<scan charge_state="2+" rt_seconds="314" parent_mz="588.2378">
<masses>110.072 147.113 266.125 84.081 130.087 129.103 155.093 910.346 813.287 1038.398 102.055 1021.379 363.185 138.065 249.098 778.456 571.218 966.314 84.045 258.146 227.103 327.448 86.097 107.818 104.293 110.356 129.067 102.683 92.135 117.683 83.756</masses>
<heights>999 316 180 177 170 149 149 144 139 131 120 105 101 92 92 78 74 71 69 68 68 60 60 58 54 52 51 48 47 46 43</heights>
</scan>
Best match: HQEC[+57.0215]EESEK (very strong, 99%)
Modified residues: carbamidomethylation on C4; Chemical formula: C45H70N14O21S; Calculated monoisotopic mass: 1174.4561 Da; Precursor mass error: +4.2 ppm; Matched intensity: 74%; Order not fixed by the main ion series: E3-E6, S7-E8
Labelled peaks: 84.045 imm. E-H2O; 84.081 imm. K-NH3; 102.055 imm. E; 110.072 imm. H; 129.103 y1-H2O; 130.087 y1-NH3; 147.113 y1; 249.098 b2-NH3; 258.146 y2-H2O; 266.125 b2; 363.185 y3; 813.287 b6; 910.346 y7; 1021.379 y8-NH3; 1038.398 y8

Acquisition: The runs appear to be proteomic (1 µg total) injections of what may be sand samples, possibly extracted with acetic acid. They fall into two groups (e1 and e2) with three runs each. Protein digestion was performed with trypsin. Tandem mass spectra were obtained by HCD.